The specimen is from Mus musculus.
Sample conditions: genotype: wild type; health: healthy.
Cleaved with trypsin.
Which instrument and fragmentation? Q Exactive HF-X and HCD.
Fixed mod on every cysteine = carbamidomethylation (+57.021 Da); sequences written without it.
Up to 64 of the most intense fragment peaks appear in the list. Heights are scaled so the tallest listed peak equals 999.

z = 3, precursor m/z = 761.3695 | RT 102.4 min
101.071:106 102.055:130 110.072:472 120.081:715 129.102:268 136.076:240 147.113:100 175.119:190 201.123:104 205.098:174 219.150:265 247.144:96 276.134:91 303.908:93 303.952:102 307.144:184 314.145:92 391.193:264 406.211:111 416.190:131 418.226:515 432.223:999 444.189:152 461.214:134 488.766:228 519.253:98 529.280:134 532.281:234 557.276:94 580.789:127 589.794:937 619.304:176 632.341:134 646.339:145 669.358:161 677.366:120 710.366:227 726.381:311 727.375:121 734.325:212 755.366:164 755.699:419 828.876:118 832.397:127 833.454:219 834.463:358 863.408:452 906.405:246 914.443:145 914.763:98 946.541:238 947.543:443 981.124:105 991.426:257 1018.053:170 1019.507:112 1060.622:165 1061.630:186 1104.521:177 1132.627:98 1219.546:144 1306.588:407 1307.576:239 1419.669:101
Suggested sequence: [+27.9949]-IRELEGHISDLQEDLDSER (doubtful, 35%)
Ion assignments: Q immonium 101.071, E immonium 102.055, H immonium 110.072, y1 175.119, internal IS 201.123, y3 391.193, b7++ 432.223, b8++ 488.766, b9++ 532.281, b10-H2O++ 580.789, b10++ 589.794, y5 619.304, b11++ 646.339, b5 669.358, b12++ 710.366, b6 726.381, y6 734.325, prec-H2O+++ 755.366, prec-NH3+++ 755.699, b14++ 832.397, y8 991.426, y9 1104.521, y10 1219.546, y11 1306.588, y12 1419.669